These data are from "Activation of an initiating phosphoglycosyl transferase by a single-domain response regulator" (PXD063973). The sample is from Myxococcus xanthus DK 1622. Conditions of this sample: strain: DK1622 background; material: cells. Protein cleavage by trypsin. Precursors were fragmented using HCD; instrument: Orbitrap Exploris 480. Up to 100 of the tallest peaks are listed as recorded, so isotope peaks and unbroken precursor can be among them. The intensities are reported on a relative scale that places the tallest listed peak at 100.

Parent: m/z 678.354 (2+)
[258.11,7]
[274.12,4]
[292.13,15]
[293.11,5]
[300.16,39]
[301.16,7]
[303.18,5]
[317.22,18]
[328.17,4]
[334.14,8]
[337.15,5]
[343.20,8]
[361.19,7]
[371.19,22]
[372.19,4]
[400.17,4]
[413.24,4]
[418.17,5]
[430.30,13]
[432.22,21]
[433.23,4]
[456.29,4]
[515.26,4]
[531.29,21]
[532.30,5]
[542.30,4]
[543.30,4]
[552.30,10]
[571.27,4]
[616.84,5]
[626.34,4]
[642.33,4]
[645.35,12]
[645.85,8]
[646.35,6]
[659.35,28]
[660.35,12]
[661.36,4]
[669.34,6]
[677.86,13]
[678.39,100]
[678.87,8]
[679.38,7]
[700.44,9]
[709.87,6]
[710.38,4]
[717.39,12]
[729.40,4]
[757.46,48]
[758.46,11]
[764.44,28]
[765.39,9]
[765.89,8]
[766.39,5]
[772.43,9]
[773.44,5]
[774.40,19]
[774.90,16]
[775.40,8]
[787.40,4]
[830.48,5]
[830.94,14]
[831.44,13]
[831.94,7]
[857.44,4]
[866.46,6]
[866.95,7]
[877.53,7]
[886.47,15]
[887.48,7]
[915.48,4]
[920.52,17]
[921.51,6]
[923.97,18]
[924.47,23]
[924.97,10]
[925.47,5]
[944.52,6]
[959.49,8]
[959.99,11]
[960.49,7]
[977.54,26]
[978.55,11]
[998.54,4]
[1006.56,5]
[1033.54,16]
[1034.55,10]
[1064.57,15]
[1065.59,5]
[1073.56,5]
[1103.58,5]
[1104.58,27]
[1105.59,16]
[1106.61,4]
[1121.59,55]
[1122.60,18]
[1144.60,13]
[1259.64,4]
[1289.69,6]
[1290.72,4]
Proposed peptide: SFGSGYGGNVLLGK
Certainty: almost certain
Modified residues: none | Theoretical neutral mass: 1354.6881 Da | Backbone bonds with an ion: 8 of 13 | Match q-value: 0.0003 | Protein: Phosphoenolpyruvate carboxykinase [GTP] (pckG, Q1DCV2) | Location: 205-218 | Taxon: Myxococcus xanthus | Cleavage: one end was not made by the enzyme
Fragment annotation:
* 274.12 = b3-H2O
* 292.13 = b3
* 317.22 = y3
* 418.17 = b5-H2O
* 430.30 = y4
* 552.30 = y12-H2O 2+
* 669.34 = precursor-H2O 2+
* 700.44 = y7
* 757.46 = y8
* 758.46 = y8 isotope
* 920.52 = y9
* 977.54 = y10
* 978.55 = y10 isotope
* 1064.57 = y11
* 1103.58 = y12-H2O
* 1121.59 = y12
* 1122.60 = y12 isotope